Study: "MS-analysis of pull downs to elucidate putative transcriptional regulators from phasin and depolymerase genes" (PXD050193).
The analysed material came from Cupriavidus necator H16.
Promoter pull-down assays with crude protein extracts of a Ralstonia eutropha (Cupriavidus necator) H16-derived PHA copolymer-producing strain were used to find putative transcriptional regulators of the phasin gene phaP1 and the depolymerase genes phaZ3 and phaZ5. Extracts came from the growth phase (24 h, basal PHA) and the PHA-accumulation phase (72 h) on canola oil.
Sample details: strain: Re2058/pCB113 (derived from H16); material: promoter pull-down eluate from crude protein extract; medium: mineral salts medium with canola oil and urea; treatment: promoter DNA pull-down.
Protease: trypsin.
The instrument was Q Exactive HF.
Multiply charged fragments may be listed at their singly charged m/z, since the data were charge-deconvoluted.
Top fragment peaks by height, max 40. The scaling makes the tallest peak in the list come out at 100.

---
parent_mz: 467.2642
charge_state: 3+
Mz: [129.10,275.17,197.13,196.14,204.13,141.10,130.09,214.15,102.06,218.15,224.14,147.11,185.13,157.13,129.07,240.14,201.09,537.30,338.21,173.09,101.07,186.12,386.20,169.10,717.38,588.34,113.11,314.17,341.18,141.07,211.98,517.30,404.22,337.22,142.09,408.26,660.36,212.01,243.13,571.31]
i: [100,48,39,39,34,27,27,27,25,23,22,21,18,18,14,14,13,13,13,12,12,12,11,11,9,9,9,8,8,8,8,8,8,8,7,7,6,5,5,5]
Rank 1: QLLAEKEALE(cam)AK
Confidence: moderate
Precursor neutral mass: 1398.771 Da
Fragment ions: {"147.11": "y1", "218.15": "y2", "404.22": "y3", "517.30": "y4", "588.34": "y5", "717.38": "y6", "129.10": "y1-H2O", "130.09": "y1-NH3", "386.20": "y3-H2O", "571.31": "y5-NH3", "224.14": "b2-H2O", "337.22": "b3-H2O", "338.21": "b3-NH3", "408.26": "b4-H2O", "537.30": "b5-H2O", "101.07": "a1", "214.15": "a2", "314.17": "internal LAE", "102.06": "immonium E"}